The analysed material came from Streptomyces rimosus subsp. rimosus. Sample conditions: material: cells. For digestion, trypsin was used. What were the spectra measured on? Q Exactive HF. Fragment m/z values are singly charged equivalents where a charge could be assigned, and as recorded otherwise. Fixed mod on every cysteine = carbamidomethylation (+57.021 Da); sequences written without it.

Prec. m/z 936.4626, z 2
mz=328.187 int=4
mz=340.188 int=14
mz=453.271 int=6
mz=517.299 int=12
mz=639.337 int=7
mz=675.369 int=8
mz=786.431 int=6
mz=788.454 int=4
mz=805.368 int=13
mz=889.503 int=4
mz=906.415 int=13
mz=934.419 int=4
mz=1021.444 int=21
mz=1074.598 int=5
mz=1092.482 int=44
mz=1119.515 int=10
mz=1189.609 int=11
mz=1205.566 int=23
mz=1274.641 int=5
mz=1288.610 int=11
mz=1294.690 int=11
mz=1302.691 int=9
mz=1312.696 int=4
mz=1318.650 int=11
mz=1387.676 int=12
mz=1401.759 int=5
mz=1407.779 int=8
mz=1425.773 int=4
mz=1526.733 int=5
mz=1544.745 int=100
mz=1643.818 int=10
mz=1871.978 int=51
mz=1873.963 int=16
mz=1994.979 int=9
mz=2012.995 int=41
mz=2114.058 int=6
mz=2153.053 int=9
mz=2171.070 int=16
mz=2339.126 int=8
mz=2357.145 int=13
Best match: EVVPELLADTGSDEEIR
How sure: 99%
PTMs: none | Formula: C79H130N20O32 | Theoretical neutral mass: 1870.9160 Da | Error: -2.9 ppm | Backbone bonds with an ion: 8 of 16 | Taxon: Streptomyces rimosus | Measured neutral mass: 1870.911 Da
Assigned peaks:
- y14, 1544.75
- y10, 1092.48
- y11, 1205.57
- y9, 1021.44
- internal-PEL, 340.19
- y8, 906.42
- y7, 805.37
- y12, 1318.65
- y15, 1643.82
- internal-PELLAD, 639.34
- internal-PELL, 453.27
- y14-H2O, 1526.73
- b3, 328.19